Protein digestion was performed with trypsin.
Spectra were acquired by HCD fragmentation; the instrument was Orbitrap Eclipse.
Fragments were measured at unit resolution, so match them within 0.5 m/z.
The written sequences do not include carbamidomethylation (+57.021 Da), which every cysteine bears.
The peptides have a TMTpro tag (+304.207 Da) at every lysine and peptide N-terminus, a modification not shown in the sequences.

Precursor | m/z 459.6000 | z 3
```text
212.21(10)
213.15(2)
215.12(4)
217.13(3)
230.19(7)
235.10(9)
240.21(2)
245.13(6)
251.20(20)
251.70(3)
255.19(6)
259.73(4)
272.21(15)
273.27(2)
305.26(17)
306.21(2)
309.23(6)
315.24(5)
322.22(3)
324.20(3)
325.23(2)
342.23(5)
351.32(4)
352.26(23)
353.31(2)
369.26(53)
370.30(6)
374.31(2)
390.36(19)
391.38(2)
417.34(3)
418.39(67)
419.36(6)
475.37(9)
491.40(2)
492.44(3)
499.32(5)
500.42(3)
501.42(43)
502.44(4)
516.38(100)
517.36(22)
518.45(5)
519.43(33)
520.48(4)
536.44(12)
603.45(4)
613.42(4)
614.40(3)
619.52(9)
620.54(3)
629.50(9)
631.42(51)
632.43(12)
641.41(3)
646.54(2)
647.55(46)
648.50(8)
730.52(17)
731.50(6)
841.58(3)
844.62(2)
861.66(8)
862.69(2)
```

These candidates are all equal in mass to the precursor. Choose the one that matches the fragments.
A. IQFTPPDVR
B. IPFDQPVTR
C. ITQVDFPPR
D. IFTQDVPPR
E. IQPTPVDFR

C - ITQVDFPPR.

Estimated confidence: confident, 99%
Peaks accounted for: y2-NH3 = 255.19, y2 = 272.21, y3-H2O = 351.32, y3-NH3 = 352.26, y3-NH3 13C = 353.31, y3 = 369.26, y3 13C = 370.30, a1 = 390.36, b1 = 418.39, b1 13C = 419.36, a2 = 491.40, b2-H2O = 501.42, b2-H2O 13C = 502.44, y4 = 516.38, y4 13C = 517.36, b2 = 519.43, b2 13C = 520.48, a3 = 619.52, b3-H2O = 629.50, y5 = 631.42, y5 13C = 632.43, b3 = 647.55, b3 13C = 648.50, y6 = 730.52, y6 13C = 731.50, b5 = 861.66, b5 13C = 862.69